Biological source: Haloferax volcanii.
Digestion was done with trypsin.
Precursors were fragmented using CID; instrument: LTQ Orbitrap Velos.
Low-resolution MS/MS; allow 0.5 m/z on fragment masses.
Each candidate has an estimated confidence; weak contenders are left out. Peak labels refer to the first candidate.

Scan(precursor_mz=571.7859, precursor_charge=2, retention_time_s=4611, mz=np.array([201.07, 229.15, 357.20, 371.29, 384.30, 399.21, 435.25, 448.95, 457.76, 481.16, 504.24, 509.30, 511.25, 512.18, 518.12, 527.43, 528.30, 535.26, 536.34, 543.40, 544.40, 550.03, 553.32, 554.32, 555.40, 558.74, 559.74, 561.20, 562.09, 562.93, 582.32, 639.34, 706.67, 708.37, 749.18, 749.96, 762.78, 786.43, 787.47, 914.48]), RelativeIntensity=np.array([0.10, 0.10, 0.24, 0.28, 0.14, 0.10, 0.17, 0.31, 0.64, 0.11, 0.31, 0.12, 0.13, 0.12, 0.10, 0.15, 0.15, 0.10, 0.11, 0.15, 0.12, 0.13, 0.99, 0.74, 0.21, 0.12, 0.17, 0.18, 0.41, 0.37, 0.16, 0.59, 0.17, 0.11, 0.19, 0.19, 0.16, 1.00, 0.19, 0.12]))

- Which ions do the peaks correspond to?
  435.25 is y3 +M(ox)LR, 582.32 is y4 +F, 639.34 is y5 +G, 786.43 is y6 +F, 914.48 is y7 +Q, 457.76 is y7 2+, 229.15 is b2 +DL, 357.20 is b3 +Q, 504.24 is b4 +F, 561.20 is b5 +G, 708.37 is b6 +F, 201.07 is a2, 787.47 is y6 isotope

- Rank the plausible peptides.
  DLQFGFM(ox)LR [almost certain, 99%]